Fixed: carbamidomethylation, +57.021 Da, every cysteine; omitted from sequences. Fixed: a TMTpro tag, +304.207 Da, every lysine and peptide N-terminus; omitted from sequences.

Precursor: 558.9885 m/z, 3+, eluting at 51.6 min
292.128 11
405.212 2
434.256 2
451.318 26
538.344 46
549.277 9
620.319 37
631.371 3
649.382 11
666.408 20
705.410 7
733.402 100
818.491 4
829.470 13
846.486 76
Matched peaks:
y1 +K: 451.32
y2 +S: 538.34
y3 +Q: 666.41
y4 +Y: 829.47
b1 +E: 434.26
b2 +D: 549.28
b3 +A: 620.32
b4 +L: 733.40
b5 +L: 846.49
y3-NH3: 649.38
a4: 705.41
a5: 818.49
int(YQ): 292.13
int(LYQ): 405.21
Candidates:
* EDALLYQSK, very strong
Modified residues: only the fixed ones
Elemental formula: C63[13C]14H125N13[15N]4O23
Monoisotopic mass: 1673.9485 Da
Share of listed intensity explained: 99%
Bonds covered: 8 of 8
From protein: Emerin (EMD, P50402)

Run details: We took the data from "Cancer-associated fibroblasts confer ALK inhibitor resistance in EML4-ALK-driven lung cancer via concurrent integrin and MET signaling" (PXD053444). The sample analysed here came from Homo sapiens. Urea lysis, reduction/alkylation, Lys-C digestion, TMTpro 16-plex labelling, pooling, high-pH reversed-phase fractionation into 24 concatenated fractions; nanoLC C18 120-min gradient, Q Exactive HF-X, top-20 DDA. The sample: run type: fraction series; extract: whole proteome (no phospho-enrichment); tmt channels: vehicle (DMSO) or ALK inhibitor (AL1), monoculture or coculture with fibroblasts, 4 replicates each; fraction: 12.